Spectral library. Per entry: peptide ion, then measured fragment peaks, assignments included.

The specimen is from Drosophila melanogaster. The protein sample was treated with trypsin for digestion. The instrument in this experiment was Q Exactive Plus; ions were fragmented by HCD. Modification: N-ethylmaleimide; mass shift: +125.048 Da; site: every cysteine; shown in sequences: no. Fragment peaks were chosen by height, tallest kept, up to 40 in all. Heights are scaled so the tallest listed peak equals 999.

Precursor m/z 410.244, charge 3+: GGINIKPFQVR
MZ:86.097 ab:999 label:imm. L/I
MZ:87.056 ab:64 label:a(2)
MZ:97.065 ab:14
MZ:97.168 ab:15
MZ:101.060 ab:15
MZ:110.072 ab:22
MZ:115.051 ab:54 label:b(2)
MZ:115.076 ab:14
MZ:120.081 ab:58 label:imm. F
MZ:129.102 ab:457
MZ:136.076 ab:21
MZ:143.118 ab:125 label:GI-28 internal
MZ:147.113 ab:16
MZ:155.118 ab:23
MZ:171.113 ab:22 label:GI internal
MZ:175.119 ab:57 label:y(1)
MZ:183.113 ab:49
MZ:200.139 ab:252 label:a(3)
MZ:211.108 ab:18
MZ:228.134 ab:137 label:b(3)
MZ:242.186 ab:34 label:IK internal
MZ:252.171 ab:18
MZ:274.187 ab:26 label:y(2)
MZ:322.176 ab:13
MZ:323.687 ab:58 label:y(5)(2+)
MZ:339.203 ab:16
MZ:342.177 ab:19 label:b(4)
MZ:373.187 ab:13 label:PFQ internal
MZ:379.223 ab:19 label:y(6)-17(2+)
MZ:387.735 ab:177 label:y(6)(2+)
MZ:402.246 ab:27 label:y(3)
MZ:444.277 ab:21 label:y(7)(2+)
MZ:449.269 ab:31
MZ:492.785 ab:88 label:y(8)-17(2+)
MZ:501.298 ab:260 label:y(8)(2+)
MZ:549.314 ab:21 label:y(4)
MZ:557.839 ab:26 label:y(9)(2+)
MZ:629.342 ab:21 label:y(5)-17
MZ:646.367 ab:594 label:y(5)
MZ:774.462 ab:114 label:y(6)
Confidence: 99%